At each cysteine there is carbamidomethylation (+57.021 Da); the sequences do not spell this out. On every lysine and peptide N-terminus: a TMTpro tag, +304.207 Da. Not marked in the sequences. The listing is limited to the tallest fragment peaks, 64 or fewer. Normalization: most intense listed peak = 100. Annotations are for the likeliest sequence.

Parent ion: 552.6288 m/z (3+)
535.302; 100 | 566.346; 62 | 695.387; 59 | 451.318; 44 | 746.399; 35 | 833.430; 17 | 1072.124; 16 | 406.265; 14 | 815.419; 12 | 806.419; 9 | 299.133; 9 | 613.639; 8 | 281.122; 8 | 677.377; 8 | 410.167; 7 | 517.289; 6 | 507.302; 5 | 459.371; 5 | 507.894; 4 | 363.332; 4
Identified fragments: 535.302 = b2, 566.346 = y2, 695.387 = y3, 451.318 = y1, 746.399 = b4, 833.430 = b5, 406.265 = b1, 815.419 = b5-H2O, 806.419 = y4-NH3, 299.133 = PNS internal, 281.122 = PNS-H2O internal, 677.377 = y3-H2O, 517.289 = b2-H2O
Matches:
- TEPNSQEDK [99%]
Modified residues: only the fixed ones
Elemental formula: C57[13C]14H116N14[15N]4O26
Calculated mass: 1654.8659 Da
Error: -0.8 ppm
Bonds covered: 7 of 8
Source protein: LIM and calponin homology domains-containing protein 1 (LIMCH1, Q9UPQ0)
Organism: Homo sapiens
Order not shown by the fragments: P3-N4

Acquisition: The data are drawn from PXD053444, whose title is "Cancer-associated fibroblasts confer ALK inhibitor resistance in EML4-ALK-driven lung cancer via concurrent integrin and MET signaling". Species sampled: Homo sapiens. Sample conditions: run type: fraction series; extract: whole proteome (no phospho-enrichment); tmt channels: vehicle (DMSO) or ALK inhibitor (AL1), monoculture or coculture with fibroblasts, 4 replicates each; fraction: 05. Proteolysis: trypsin. Acquisition instrument: Q Exactive.